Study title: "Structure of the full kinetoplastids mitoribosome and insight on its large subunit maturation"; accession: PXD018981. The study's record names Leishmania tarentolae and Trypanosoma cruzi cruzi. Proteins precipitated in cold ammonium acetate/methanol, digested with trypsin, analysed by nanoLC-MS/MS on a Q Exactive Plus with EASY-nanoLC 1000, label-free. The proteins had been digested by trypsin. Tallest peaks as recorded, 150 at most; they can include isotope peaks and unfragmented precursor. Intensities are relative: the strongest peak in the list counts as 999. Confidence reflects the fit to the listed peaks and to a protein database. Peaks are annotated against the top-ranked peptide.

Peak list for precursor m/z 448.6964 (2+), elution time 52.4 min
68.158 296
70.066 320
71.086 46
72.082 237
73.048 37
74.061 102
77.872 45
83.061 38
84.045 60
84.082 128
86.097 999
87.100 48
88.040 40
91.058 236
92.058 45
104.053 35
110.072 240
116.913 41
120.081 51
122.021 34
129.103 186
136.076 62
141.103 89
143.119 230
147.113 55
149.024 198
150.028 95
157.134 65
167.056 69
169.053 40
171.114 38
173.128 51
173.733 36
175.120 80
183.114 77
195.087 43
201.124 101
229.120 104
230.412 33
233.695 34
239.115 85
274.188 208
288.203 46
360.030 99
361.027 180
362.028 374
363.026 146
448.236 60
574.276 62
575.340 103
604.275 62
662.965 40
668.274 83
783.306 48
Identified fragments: y1 (147.113); y5 (668.274); y6 (783.306); b2 (229.120); y1-H2O (129.103); y5-CH4SO (604.275); a2 (201.124); Imm-E-H2O (84.045); Imm-K-NH3 (84.082); Imm-L/I (86.097); Imm-D (88.040); Imm-M (104.053); Imm-L/I 13C (87.100)
Best match: LDMEM(ox)NK
How sure: 50%
Lower-ranked matches: LDM(ox)EMNK (confidence 20%); IDM(ox)EMNK (confidence 20%)